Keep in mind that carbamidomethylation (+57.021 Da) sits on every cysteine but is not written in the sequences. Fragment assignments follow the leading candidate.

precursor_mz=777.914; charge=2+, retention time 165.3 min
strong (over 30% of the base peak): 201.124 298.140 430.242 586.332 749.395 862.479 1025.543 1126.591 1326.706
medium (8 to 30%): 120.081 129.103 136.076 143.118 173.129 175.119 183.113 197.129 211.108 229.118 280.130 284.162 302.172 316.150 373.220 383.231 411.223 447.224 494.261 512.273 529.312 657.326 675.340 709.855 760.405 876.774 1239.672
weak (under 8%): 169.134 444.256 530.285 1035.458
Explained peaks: 749.395 (y7), 1025.543 (y9), 1126.591 (y10), 862.479 (y8), 586.332 (y6), 201.124 (a2), 430.242 (y4), 1326.706 (y12), 298.140 (b3-H2O), 512.273 (b5-H2O), 316.150 (b3), 229.118 (b2), 175.119 (y1), 411.223 (b4-H2O), 373.220 (y3), 1239.672 (y11), 675.340 (b6-H2O), 284.162 (int(SLT-H2O)), 302.172 (int(SLT)), 211.108 (b2-H2O), 529.312 (y5), 136.076 (immonium Y), 530.285 (b5)
Rank 1: EVSLTYIYGVGPTR
ID confidence: confident, 99%
Modified residues: none | Formula: C71H111N17O22 | Explained intensity: 80%

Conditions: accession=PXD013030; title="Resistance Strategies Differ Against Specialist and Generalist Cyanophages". Experimental condition: organism: Synechococcus; treatment: cyanophage infection. Enzymatic digestion was performed using trypsin. Spectra from Q Exactive, fragmentation method HCD.